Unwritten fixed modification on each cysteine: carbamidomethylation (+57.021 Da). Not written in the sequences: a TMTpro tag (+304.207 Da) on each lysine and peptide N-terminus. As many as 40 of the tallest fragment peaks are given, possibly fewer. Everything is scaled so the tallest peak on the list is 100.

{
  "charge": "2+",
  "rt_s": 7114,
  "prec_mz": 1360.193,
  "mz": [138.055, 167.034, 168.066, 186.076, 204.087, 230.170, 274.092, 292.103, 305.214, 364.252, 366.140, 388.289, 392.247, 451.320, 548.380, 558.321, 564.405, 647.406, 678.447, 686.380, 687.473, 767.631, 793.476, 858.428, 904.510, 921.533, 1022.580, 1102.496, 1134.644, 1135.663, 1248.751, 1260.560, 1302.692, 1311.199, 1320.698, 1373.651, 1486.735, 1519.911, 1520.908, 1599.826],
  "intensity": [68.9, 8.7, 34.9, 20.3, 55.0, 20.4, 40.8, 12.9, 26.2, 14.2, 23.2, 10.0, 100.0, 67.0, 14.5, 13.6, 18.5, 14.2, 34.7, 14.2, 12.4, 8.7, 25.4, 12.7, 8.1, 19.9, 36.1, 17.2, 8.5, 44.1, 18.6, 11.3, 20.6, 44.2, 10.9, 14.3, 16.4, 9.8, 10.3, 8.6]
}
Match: SPS[Phospho]QGDEDSALILTQDNLK
Confidence: 0.95
Alternative assignments: nothing close
Modified residues: phosphorylation on S3
Cleavages seen: 10 of 18
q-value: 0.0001
Source protein: Phosphatidylinositol-3-phosphate phosphatase MTMR7 (Mtmr7, Q9Z2C9)
Residues: 593-611
Taxon: Mus musculus
Measured neutral mass: 2718.371 Da
Peak annotations: y1 (451.320) | y2 (564.405) | y3 (678.447) | y4 (793.476) | y5 (921.533) | y6 (1022.580) | y7 (1135.663) | y8 (1248.751) | y11 (1519.911) | b1 (392.247) | y5-17 (904.510) | b3-98 (558.321) | b4-98 (686.380) | b6-98 (858.428) | b8-98 (1102.496) | b10-98 (1260.560) | b11-98 (1373.651) | b12-98 (1486.735) | b13-98 (1599.826) | a1 (364.252) | precursor-98^2+ (1311.199) | intact tag (305.214) | y11 isotope (1520.908)

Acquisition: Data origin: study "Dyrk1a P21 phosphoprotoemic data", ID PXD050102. Organism of origin: Mus musculus. Whole brains snap-frozen, trypsin-digested, fractionated by solid-phase extraction; phosphopeptides enriched by site-specific antibody immunoaffinity (protein A beads); LC-MS/MS on Orbitrap Fusion. Sample conditions: material: whole brain; time: postnatal day 21; extract: phosphopeptide immunoaffinity enrichment. Digestion: trypsin. Fragmentation: HCD; instrument: Orbitrap Fusion.